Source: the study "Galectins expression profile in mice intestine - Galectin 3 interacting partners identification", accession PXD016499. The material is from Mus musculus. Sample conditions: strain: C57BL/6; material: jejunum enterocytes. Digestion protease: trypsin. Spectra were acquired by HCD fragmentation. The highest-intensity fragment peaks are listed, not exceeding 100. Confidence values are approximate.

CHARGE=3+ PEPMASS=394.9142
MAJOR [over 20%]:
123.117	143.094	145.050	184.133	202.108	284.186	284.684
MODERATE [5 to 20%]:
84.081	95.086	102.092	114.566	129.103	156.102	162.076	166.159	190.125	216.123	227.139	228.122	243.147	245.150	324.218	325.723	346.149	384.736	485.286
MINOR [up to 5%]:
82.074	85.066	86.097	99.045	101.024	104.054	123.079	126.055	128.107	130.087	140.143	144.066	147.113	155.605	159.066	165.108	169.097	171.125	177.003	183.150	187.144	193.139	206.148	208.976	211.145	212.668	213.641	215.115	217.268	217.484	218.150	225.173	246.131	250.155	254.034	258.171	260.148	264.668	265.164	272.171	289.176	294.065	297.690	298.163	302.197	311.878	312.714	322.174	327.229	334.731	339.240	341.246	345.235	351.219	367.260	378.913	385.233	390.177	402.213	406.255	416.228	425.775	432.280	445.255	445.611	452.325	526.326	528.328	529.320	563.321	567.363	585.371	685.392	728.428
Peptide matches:
1) (+26.02)-ALKIPAMTIAK - 35%
Explained peaks:
ion	m/z
y1	147.113
y2	218.150
y4	432.280
y5	563.321
b2	211.145
b3	339.240
b4	452.325
y1-H2O	129.103
y1-NH3	130.087
b6-NH3²⁺	302.197
a2	183.150
imm K-NH3	84.081
imm L/I	86.097
imm M	104.054